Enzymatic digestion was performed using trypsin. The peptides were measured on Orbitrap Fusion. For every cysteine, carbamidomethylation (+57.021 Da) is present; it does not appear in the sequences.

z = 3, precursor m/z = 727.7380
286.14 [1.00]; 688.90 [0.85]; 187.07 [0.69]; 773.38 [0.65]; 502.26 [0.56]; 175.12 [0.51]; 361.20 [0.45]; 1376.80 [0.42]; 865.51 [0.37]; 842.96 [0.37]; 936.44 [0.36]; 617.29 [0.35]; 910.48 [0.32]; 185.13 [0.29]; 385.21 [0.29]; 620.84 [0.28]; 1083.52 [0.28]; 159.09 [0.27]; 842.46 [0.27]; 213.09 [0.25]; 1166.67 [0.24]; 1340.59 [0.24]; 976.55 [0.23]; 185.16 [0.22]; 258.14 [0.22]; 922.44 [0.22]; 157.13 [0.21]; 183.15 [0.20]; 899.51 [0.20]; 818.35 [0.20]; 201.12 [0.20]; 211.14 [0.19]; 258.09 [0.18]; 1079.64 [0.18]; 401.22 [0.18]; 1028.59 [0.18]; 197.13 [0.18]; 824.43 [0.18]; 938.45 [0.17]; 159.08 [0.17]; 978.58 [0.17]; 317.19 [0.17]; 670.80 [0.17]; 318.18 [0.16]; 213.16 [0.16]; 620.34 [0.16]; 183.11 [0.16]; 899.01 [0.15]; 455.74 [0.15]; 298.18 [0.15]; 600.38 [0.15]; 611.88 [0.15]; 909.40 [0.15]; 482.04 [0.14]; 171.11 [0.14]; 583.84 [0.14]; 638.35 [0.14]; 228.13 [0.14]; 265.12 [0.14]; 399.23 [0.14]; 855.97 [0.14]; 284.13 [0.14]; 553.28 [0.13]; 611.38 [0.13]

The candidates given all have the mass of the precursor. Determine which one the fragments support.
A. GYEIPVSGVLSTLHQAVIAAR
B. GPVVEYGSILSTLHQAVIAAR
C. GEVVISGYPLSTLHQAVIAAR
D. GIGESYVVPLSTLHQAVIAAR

Answer: C
Ion types: b and y; matched: 8 for A, 8 for B, 15 for C and 12 for D.

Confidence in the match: 99%
Marked peaks:
* 159.08 = a2
* 175.12 = y1
* 187.07 = b2
* 258.14 = a3
* 286.14 = b3
* 298.18 = int PLS
* 317.19 = y3
* 385.21 = b4
* 399.23 = int PLST
* 583.84 = y11^2+
* 600.38 = y6
* 688.90 = y13^2+
* 842.46 = y16^2+
* 842.96 = y16^2+ isotope
* 865.51 = y8
* 899.01 = y17^2+
* 899.51 = y17^2+ isotope
* 978.58 = y9
* 1079.64 = y10
* 1166.67 = y11
* 1376.80 = y13